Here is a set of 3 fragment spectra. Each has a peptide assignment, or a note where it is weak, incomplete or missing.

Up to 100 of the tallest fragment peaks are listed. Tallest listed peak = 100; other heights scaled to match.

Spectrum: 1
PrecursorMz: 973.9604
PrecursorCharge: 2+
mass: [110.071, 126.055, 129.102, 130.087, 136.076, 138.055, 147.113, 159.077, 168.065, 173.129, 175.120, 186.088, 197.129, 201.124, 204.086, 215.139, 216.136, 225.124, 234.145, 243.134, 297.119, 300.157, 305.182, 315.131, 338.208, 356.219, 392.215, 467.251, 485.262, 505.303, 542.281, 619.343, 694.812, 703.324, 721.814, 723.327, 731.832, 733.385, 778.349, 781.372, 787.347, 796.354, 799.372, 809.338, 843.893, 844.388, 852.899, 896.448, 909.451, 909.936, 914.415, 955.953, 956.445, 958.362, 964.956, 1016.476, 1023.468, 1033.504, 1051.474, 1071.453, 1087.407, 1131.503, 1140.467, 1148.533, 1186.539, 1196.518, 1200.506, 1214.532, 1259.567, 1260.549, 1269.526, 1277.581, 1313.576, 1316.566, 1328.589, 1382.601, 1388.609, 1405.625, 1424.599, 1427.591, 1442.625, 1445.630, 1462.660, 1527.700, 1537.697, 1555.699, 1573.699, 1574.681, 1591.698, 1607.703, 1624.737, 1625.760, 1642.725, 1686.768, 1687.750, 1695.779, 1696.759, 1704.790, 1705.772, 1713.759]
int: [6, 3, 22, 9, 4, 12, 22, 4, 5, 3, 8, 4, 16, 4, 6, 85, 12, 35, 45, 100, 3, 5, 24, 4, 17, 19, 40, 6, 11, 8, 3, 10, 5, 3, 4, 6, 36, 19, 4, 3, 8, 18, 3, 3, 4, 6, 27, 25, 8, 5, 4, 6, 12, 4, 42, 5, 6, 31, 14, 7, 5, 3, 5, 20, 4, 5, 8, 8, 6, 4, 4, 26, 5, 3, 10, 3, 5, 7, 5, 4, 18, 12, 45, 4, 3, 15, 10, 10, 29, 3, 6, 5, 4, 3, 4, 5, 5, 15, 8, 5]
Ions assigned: {"243.13": "b2", "215.14": "a2", "234.15": "y2", "1462.66": "y13", "964.96": "parent-H2O^2+", "392.22": "y4", "731.83": "y13^2+", "225.12": "b2-H2O", "1033.50": "y9", "1591.70": "y14", "852.90": "y15^2+", "1277.58": "y11", "896.45": "y8", "305.18": "y3", "147.11": "y1", "129.10": "y1-H2O", "1148.53": "y10", "733.39": "y7", "356.22": "b3", "796.35": "y14^2+", "1442.63": "b12", "338.21": "b3-H2O", "1555.70": "b13", "1704.79": "y15", "1051.47": "b9", "1445.63": "y13-NH3", "216.14": "y2-H2O", "485.26": "b4", "1573.70": "y14-H2O", "619.34": "y6", "1328.59": "b11", "1574.68": "y14-NH3", "130.09": "y1-NH3", "505.30": "y5", "1214.53": "b10", "909.45": "y16^2+", "787.35": "y14-H2O^2+", "1405.63": "y12", "1259.57": "y11-H2O", "1624.74": "b14-H2O", "723.33": "y13-NH3^2+", "110.07": "immonium H", "844.39": "y15-NH3^2+", "467.25": "b4-H2O", "1695.78": "b15-H2O", "1388.61": "y12-NH3", "1196.52": "b10-H2O", "300.16": "internal LEG", "1713.76": "b15", "694.81": "y12-NH3^2+", "1424.60": "b12-H2O", "1016.48": "y9-NH3", "1696.76": "b15-NH3", "721.81": "b12^2+", "1527.70": "a13", "136.08": "immonium Y", "201.12": "internal LS", "1642.73": "b14", "1186.54": "a10", "1260.55": "y11-NH3", "1687.75": "y15-NH3", "315.13": "internal EGQ", "159.08": "internal SA", "186.09": "internal GQ", "914.42": "b8", "843.89": "y15-H2O^2+", "778.35": "b13^2+", "1537.70": "b13-H2O", "173.13": "internal LS-CO", "297.12": "internal EGQ-H2O", "1686.77": "y15-H2O", "703.32": "y12^2+", "1131.50": "y10-NH3", "781.37": "b7-H2O", "542.28": "b5"}
Proposed sequence: [Acetyl]-SLLEGQEDHYNNLSASK, probability 0.25; alternatively another sequence or form, probability 0.75
Neutral mass: 1945.906 Da

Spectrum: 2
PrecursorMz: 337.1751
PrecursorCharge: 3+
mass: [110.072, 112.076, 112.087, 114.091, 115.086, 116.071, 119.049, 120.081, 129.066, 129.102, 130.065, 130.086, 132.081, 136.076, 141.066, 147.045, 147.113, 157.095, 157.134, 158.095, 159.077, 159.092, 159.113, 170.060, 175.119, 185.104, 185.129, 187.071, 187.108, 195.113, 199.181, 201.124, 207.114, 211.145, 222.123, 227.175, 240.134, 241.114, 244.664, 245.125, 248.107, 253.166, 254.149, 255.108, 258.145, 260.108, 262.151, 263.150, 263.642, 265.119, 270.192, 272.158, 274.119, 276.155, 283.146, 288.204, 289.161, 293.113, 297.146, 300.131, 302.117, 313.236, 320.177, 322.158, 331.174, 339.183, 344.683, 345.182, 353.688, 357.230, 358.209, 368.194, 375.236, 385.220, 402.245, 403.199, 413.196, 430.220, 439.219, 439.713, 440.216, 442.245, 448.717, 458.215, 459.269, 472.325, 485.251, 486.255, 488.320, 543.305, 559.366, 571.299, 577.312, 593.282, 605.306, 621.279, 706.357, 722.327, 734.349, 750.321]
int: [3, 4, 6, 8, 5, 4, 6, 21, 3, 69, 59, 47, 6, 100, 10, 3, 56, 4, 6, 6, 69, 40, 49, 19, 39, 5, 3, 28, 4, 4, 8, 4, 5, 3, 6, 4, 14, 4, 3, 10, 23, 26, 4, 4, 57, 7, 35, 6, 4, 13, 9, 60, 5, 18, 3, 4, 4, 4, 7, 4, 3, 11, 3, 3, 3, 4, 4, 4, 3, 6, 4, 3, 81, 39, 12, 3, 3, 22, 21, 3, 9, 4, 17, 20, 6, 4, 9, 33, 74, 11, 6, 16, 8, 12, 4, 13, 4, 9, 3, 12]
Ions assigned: {"136.08": "immonium Y", "129.10": "y1-H2O", "258.15": "y2-H2O", "147.11": "y1", "130.09": "y1-NH3", "159.09": "immonium W", "385.22": "b3", "253.17": "b2-NH3", "439.22": "y3", "458.22": "internal RDW", "276.16": "y2", "448.72": "y6^2+", "571.30": "b4", "621.28": "internal RDWY", "543.31": "a4", "270.19": "b2", "112.09": "immonium R-NH3", "439.71": "y6-H2O^2+", "368.19": "b3-NH3", "331.17": "parent-H2O^3+"}
Proposed sequence: IRDWYQ[Deamidated]K, probability 0.99
PTMs: deamidation on Q6 | Chemical formula: C47H68N12O13 | Error: +0.6 ppm | Matched intensity: 37% | Neutral mass: 1008.503 Da

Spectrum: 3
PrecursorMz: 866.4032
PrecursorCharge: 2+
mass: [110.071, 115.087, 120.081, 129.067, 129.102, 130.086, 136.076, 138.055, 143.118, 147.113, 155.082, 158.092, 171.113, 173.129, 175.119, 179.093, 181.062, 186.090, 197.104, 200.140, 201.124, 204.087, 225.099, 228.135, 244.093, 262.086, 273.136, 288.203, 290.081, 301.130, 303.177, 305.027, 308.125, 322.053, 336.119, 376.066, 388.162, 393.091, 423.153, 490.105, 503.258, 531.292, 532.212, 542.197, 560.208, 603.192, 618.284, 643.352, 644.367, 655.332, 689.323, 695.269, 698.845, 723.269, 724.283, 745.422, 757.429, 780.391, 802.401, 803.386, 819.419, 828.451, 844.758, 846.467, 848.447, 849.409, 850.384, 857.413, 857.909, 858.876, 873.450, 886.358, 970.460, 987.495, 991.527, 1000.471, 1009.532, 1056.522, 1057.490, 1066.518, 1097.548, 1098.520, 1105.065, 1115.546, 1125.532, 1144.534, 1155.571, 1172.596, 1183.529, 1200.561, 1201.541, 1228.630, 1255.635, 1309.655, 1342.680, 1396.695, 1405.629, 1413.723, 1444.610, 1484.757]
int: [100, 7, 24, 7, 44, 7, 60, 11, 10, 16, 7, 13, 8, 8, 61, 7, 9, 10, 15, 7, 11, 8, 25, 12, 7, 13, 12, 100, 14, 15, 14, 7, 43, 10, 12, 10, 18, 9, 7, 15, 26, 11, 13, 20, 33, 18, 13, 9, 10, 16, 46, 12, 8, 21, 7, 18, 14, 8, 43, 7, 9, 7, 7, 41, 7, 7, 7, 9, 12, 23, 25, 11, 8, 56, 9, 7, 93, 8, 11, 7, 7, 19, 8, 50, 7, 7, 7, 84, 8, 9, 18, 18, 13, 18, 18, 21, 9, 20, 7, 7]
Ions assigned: {"110.07": "immonium H", "288.20": "y2", "1009.53": "y8", "1172.60": "y9", "175.12": "y1", "136.08": "immonium Y", "308.13": "a2", "846.47": "y7", "560.21": "b4", "225.10": "internal SH", "723.27": "b5", "1396.70": "y11", "542.20": "b4-H2O", "745.42": "y6", "1309.66": "y10", "388.16": "internal YSH", "655.33": "y10^2+", "197.10": "internal SH-CO", "301.13": "internal HY", "158.09": "y1-NH3", "532.21": "a4", "336.12": "b2", "273.14": "internal HY-CO", "857.91": "parent-H2O^2+ M+1", "531.29": "y4", "644.37": "y5", "991.53": "y8-H2O", "857.41": "parent-H2O^2+", "780.39": "y12^2+", "1183.53": "b9-H2O", "698.85": "y11^2+", "1444.61": "b11", "244.09": "internal QD", "423.15": "b3", "828.45": "y7-H2O", "1155.57": "y9-NH3"}
Proposed sequence: [Carbamidomethyl]-DYSHYYTTIQDLR, probability 0.80; alternatively D[Carbamidomethyl]YSHYYTTIQDLR, probability 0.10
Too few site-determining ions to place the modification firmly.
Neutral mass: 1730.792 Da

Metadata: The sample was prepared from Homo sapiens. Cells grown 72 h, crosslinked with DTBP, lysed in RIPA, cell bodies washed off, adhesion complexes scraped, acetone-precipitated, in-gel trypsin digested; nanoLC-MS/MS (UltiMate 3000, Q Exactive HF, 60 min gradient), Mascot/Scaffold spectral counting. The protease used was trypsin. Note that the instrument was Q Exactive HF.